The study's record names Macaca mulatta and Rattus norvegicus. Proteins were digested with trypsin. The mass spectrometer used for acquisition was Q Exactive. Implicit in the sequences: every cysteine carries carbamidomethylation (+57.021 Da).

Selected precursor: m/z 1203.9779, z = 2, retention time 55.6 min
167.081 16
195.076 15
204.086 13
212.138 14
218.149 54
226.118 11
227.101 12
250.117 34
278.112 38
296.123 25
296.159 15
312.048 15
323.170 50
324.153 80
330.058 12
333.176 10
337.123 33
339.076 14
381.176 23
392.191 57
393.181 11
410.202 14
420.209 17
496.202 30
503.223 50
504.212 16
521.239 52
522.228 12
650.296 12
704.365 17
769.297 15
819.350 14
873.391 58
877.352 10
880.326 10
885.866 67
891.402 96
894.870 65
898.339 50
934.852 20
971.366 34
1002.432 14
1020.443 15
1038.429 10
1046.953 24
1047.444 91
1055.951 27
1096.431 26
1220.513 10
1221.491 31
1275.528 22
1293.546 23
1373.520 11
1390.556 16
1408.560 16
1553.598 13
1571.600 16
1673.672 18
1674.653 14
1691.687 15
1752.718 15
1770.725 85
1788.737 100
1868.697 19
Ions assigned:
y2	218.15
internal-PQ	226.12
internal-EP	227.10
b3-H3PO4	296.12
internal-PPQ	323.17
y3	333.18
internal-PPAD	381.18
y4	420.21
internal-PPADD	496.20
b5-H3PO4	521.24
y6	650.30
y9-H2O	873.39
y18-H2O^2	885.87
y9	891.40
y18^2	894.87
y10-H2O	1002.43
y10	1020.44
y21-H2O^2	1046.95
y21-NH3^2	1047.44
y21^2	1055.95
y13-H2O	1275.53
y13	1293.55
y14-H2O	1390.56
y14	1408.56
y17-H2O	1673.67
y17-NH3	1674.65
y17	1691.69
y18-H2O	1770.73
y18	1788.74
First choice: ES[+79.9663]PPQPPADDGSEEPGSETSDAK [about even] / ESPPQPPADDGS[+79.9663]EEPGSETSDAK [less likely] / ESPPQPPADDGSEEPGS[+79.9663]ETSDAK [less likely]
Observed mass: 2405.941 Da